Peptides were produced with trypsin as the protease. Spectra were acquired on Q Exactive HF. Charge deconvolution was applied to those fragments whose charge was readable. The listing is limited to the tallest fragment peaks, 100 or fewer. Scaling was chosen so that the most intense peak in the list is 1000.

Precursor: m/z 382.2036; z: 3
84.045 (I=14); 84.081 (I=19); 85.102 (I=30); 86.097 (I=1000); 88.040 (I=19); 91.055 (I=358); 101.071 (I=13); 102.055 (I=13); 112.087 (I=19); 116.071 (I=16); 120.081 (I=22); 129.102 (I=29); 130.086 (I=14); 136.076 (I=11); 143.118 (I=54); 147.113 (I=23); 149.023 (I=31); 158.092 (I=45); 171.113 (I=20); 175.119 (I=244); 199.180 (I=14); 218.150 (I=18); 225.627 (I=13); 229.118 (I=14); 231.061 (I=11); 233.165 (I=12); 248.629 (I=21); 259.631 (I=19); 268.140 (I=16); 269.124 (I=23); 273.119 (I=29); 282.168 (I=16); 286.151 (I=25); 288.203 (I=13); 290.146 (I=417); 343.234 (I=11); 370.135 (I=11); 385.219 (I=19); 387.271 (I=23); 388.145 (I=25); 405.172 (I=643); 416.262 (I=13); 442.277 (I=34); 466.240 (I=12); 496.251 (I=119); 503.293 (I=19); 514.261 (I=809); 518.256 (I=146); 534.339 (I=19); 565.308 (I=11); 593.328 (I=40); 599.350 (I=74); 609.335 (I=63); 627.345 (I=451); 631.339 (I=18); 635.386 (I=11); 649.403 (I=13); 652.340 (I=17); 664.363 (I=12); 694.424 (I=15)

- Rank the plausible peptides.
  ERLDLIDDR (prob. 0.99)

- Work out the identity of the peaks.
  84.05: imm. E-H2O; 86.10: imm. L/I; 88.04: imm. D; 102.06: a1; 112.09: imm. R-NH3; 158.09: y1-NH3; 175.12: y1; 229.12: internal LD; 231.06: internal DD; 248.63: b4-H2O^2; 259.63: y4^2; 268.14: b2-H2O; 269.12: b2-NH3; 273.12: y2-NH3; 286.15: b2; 290.15: y2; 385.22: internal RLD; 388.15: y3-NH3; 405.17: y3; 496.25: b4-H2O; 514.26: b4; 518.26: y4; 599.35: a5; 609.34: b5-H2O; 627.35: b5; 631.34: y5

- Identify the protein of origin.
  succinate dehydrogenase (sdhB, A0A060HCL0), residues 220 to 228.

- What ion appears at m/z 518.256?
  That peak, m/z 518.256, is y4: the last 4 residues (IDDR), charge 1+.

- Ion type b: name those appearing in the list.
  b2, b4 and b5.